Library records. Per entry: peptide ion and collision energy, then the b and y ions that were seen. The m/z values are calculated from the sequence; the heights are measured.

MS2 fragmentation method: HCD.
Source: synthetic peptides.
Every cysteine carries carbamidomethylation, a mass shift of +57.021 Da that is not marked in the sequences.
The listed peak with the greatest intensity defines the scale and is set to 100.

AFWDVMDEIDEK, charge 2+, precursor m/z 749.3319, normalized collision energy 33
147.113=23 (y1)
219.113=40 (b2)
276.155=40 (y2)
391.182=46 (y3)
405.192=8 (b3)
504.266=28 (y4)
520.219=26 (b4)
619.287=8 (b5)
633.309=28 (y5)
748.336=48 (y6)
750.328=2 (b6)
879.376=100 (y7)
978.445=60 (y8)
1093.472=86 (y9)
1279.551=42 (y10)

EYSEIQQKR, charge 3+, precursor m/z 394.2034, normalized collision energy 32
175.119=36 (y1)
216.140=2 (y3(2+))
280.169=9 (y4(2+))
303.214=21 (y2)
336.711=65 (y5(2+))
401.233=16 (y6(2+))
431.272=56 (y3)
444.749=70 (y7(2+))
526.280=4 (y8(2+))
559.331=100 (y4)
672.415=65 (y5)
801.458=6 (y6)
888.490=3 (y7)

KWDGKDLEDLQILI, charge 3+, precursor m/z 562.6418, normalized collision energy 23
132.102=19 (y1)
245.186=16 (y2)
315.182=3 (b2)
430.208=1 (b3)
544.256=3 (b9(2+))
600.798=5 (b10(2+))
664.828=54 (b11(2+))
721.370=100 (b12(2+))
777.912=31 (b13(2+))

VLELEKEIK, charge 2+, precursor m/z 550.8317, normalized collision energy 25
147.113=18 (y1)
213.160=45 (b2)
260.197=44 (y2)
342.202=15 (b3)
389.239=5 (y3)
444.755=36 (y7(2+))
455.286=1 (b4)
501.298=47 (y8(2+))
517.334=10 (y4)
584.329=4 (b5)
646.377=15 (y5)
712.424=2 (b6)
759.461=33 (y6)
841.467=40 (b7)
888.504=100 (y7)
954.551=17 (b8)
1001.588=11 (y8)

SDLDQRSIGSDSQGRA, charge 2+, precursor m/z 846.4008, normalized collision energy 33
518.268=33 (y5)
631.316=100 (y12(2+))
745.371=57 (y14(2+))
777.349=10 (y8)
801.877=7 (b15(2+))
802.369=7 (b7)
890.433=3 (y9)
972.474=3 (b9)
977.465=10 (y10)
1174.533=17 (b11)

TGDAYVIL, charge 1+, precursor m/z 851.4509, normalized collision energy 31
159.076=7 (b2)
245.186=12 (y2)
274.103=45 (b3)
345.140=57 (b4)
508.204=100 (b5)
607.272=56 (b6)
720.356=11 (b7)

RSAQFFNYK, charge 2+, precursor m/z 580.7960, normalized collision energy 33
147.113=38 (y1)
222.122=2 (b4(2+))
295.656=4 (b5(2+))
310.176=42 (y2)
315.178=4 (b3)
369.190=3 (b6(2+))
424.219=14 (y3)
426.212=5 (b7(2+))
443.236=34 (b4)
507.743=3 (b8(2+))
571.287=6 (y4)
590.305=66 (b5)
718.356=3 (y5)
737.373=54 (b6)
851.416=100 (b7)
1004.484=2 (y8)
1014.479=21 (b8)

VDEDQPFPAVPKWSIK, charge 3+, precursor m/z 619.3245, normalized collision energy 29
147.113=8 (y1)
215.103=51 (b2)
260.197=3 (y2)
344.145=13 (b3)
347.229=4 (y3)
379.732=12 (y6(2+))
429.266=3 (y7(2+))
459.172=13 (b4)
513.311=100 (y9(2+))
533.308=7 (y4)
586.845=18 (y10(2+))
587.231=16 (b5)
635.371=98 (y11(2+))
661.403=3 (y5)
684.284=5 (b6)
699.401=9 (y12(2+))
756.914=18 (y13(2+))
758.456=76 (y6)
821.435=33 (y14(2+))
831.352=5 (b7)
857.524=10 (y7)
878.949=48 (y15(2+))
928.561=9 (y8)
999.442=7 (b9)
1025.614=100 (y9)
1172.683=9 (y10)
1269.735=29 (y11)

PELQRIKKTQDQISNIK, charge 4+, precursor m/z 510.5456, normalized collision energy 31
147.113=52 (y1)
227.103=24 (b2)
260.197=14 (y2)
434.917=5 (y11(3+))
446.589=33 (b11(3+))
461.272=52 (y4)
489.276=29 (b12(3+))
497.314=5 (b8(2+))
526.970=14 (b13(3+))
555.981=10 (b14(3+))
567.332=10 (y14(3+))
574.356=33 (y5)
593.995=14 (b15(3+))
605.027=62 (y15(3+))
611.867=10 (b10(2+))
648.041=100 (y16(3+))
651.872=10 (y11(2+))
669.380=10 (b11(2+))
702.414=14 (y6)
733.410=14 (b12(2+))
817.441=19 (y7)
833.468=5 (b14(2+))
890.489=19 (b15(2+))

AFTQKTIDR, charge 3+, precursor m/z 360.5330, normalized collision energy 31
175.119=75 (y1)
202.119=3 (y3(2+))
219.113=12 (b2)
290.146=24 (y2)
316.690=11 (y5(2+))
380.719=6 (y6(2+))
403.230=31 (y3)
431.243=37 (y7(2+))
504.278=100 (y4)
504.777=11 (y8(2+))
632.373=91 (y5)
760.431=13 (y6)
861.479=3 (y7)

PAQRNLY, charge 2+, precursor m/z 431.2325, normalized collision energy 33
169.097=11 (b2)
182.081=12 (y1)
227.132=1 (b4(2+))
284.154=16 (b5(2+))
295.165=2 (y2)
297.156=1 (b3)
340.696=5 (b6(2+))
453.257=3 (b4)
565.309=8 (y4)
567.300=24 (b5)
680.384=6 (b6)
693.368=41 (y5)
764.405=100 (y6)

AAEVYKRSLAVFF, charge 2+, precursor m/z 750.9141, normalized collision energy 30
143.081=57 (b2)
166.086=18 (y1)
272.124=98 (b3)
313.155=100 (y2)
371.193=34 (b4)
534.256=9 (b5)
545.306=36 (b10(2+))
594.840=59 (b11(2+))
596.344=6 (y5)
615.356=22 (y10(2+))
668.375=40 (b12(2+))
679.877=15 (y11(2+))
715.396=7 (y12(2+))
839.477=16 (y7)
905.484=14 (b8)
967.572=22 (y8)
1018.568=19 (b9)
1089.605=38 (b10)
1130.636=41 (y9)
1188.674=65 (b11)
1229.704=14 (y10)
1335.742=6 (b12)